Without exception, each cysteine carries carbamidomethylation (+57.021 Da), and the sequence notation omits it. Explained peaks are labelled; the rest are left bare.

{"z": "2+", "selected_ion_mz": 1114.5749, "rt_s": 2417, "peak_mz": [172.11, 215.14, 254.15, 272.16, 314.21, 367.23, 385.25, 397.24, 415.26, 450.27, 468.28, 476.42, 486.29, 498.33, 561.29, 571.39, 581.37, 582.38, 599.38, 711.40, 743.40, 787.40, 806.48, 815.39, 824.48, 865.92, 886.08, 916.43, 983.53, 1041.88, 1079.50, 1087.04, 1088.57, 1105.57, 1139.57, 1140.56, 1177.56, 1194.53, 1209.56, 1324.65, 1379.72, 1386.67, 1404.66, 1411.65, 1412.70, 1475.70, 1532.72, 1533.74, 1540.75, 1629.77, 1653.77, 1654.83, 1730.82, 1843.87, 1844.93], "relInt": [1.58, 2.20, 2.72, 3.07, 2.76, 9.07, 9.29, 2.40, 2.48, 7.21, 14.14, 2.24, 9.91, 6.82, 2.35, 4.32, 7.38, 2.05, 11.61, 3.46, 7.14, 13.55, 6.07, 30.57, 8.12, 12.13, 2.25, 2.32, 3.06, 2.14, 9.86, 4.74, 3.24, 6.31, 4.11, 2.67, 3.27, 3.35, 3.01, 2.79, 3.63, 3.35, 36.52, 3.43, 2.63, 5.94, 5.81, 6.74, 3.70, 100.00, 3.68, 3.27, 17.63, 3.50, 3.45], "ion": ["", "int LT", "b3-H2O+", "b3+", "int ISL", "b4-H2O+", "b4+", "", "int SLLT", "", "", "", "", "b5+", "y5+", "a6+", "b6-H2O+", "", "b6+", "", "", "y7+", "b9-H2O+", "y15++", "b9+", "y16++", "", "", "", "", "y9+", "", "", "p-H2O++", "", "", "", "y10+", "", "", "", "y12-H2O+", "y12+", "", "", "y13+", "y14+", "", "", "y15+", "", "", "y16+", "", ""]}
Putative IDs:
* AISLLTPGAPLDYEPQ[Deamidated]SELGR | 95%
Elemental formula: C99H158N24O34 | Monoisotopic mass: 2227.1372 Da | Share of listed intensity explained: 73% | Bond coverage: 11 of 20 | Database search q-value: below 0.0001 | Protein's organism: Ferrimicrobium acidiphilum | Precursor neutral mass: 2227.135 Da | Stretches of unproven order: A1-S3, P10-L11, Y13-E14, P15-Q16, S17-R21

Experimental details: Organism(s): Ferrimicrobium acidiphilum DSM 19497. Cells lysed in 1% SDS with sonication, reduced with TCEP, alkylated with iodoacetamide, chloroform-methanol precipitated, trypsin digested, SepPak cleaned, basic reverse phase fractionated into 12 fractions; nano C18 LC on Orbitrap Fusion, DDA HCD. Experimental condition: strain: DSM 19497; material: cells. Protease used: trypsin. MS/MS on Orbitrap Fusion, fragmentation by HCD.